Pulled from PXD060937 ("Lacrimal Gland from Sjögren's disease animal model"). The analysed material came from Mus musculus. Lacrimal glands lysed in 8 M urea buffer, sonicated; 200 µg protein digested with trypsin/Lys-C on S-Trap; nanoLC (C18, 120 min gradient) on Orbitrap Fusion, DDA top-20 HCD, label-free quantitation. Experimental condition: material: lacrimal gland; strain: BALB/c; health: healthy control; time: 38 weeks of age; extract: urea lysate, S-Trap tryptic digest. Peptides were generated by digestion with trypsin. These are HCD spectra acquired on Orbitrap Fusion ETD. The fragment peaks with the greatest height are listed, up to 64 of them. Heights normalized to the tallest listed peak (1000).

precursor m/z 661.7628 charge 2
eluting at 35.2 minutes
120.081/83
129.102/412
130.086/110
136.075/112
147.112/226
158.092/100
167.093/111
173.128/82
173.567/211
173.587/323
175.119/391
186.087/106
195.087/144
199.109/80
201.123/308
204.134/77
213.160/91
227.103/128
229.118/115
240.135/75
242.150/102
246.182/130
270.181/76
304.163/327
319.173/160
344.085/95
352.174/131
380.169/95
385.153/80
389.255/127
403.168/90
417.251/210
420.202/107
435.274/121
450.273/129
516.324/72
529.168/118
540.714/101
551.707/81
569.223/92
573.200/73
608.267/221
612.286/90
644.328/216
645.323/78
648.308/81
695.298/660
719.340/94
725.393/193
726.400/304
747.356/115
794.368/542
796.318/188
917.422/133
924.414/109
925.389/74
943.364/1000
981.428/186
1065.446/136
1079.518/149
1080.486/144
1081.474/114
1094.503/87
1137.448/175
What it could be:
* GQGHC(mmts)VSGMGMGR - 0.99
Elemental formula: C49H83N19O16S4
Theoretical neutral mass: 1321.5148 Da
Share of listed intensity explained: 36%
Cleavages seen: 8 of 12
Source protein: Fibrillin-1 (Fbn1, Q61554)
Position in protein: 2684-2696
Neutral mass: 1321.511 Da
Peptide ends: one end was not made by the enzyme
Annotated peaks: y9+ = 943.364; y7+ = 695.298; y8+ = 794.368; y1+ = 175.119; y6+ = 608.267; y11+ = 1137.448; a4+ = 352.174; b5+ = 529.168; y4+ = 420.202; b2+ = 186.087; y10++ = 540.714; a2+ = 158.092; b4+ = 380.169; internal GHC(mmts) = 344.085; y11++ = 569.223